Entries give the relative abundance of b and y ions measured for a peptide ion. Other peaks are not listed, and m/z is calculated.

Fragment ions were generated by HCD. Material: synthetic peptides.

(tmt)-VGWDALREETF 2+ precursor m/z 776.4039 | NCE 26
```
267.1339, 12 <y2>
329.2386, 35 <b1>
386.2601, 10 <b2>
514.2980, 17 <b7++>
572.3394, 7 <b3>
578.8193, 15 <b8++>
643.3406, 66 <b9++>
687.3663, 100 <b4>
693.8644, 34 <b10++>
758.4034, 13 <b5>
865.4414, 78 <y7>
871.4875, 11 <b6>
980.4683, 8 <y8>
1223.5691, 17 <y10>
```

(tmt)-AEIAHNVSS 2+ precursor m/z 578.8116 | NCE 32
```
376.2186, 36 <b5++>
430.2499, 4 <b2>
433.2401, 100 <b6++>
482.7743, 28 <b7++>
526.2903, 10 <b8++>
543.2521, 1 <y5>
543.3340, 6 <b3>
614.3711, 35 <b4>
751.4300, 10 <b5>
865.4730, 2 <b6>
```

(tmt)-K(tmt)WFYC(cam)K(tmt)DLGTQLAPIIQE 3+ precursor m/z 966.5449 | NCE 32
```
148.0604, 2 <y1>
276.1190, 24 <y2>
294.2177, 1 <b1++>
387.2574, 2 <b2++>
389.2031, 15 <y3>
460.7916, 2 <b3++>
587.4281, 10 <b1>
599.3399, 27 <y5>
670.3770, 2 <y6>
773.5074, 3 <b2>
800.9675, 4 <b6++>
858.4810, 34 <b7++>
915.0230, 9 <b8++>
920.5758, 3 <b3>
943.5338, 5 <b9++>
994.0576, 11 <b10++>
1058.0868, 52 <b11++>
1083.6392, 2 <b4>
1114.6289, 56 <b12++>
1150.1475, 100 <b13++>
1198.6738, 4 <b14++>
1255.2158, 17 <b15++>
1311.7579, 2 <b16++>
```